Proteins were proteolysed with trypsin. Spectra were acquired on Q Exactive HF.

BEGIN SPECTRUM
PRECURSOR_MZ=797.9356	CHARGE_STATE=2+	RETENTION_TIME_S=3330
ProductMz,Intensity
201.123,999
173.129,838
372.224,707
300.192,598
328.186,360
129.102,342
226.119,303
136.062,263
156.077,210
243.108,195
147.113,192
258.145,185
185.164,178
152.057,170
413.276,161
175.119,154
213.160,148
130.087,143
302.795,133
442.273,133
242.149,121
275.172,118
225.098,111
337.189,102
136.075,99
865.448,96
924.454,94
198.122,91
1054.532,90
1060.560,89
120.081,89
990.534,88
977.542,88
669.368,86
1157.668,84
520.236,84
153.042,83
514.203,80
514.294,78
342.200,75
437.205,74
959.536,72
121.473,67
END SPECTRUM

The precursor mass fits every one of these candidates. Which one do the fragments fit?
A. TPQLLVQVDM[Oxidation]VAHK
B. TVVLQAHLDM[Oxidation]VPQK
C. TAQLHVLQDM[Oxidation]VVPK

B. Compare the matched b and y ions: 1 for A, 8 for B and 1 for C.

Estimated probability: 99%
Peak labels: b2 = 201.123 | a2 = 173.129 | y3 = 372.224 | b3 = 300.192 | y1-H2O = 129.102 | int(PQ) = 226.119 | y1 = 147.113 | y2-NH3 = 258.145 | int(VL-CO) = 185.164 | b4 = 413.276 | int(VL) = 213.160 | y1-NH3 = 130.087 | int(LQ) = 242.149 | y2 = 275.172 | int(PQ-CO) = 198.122 | y9 = 1054.532 | y9-CH4SO = 990.534 | b9 = 977.542 | b9-H2O = 959.536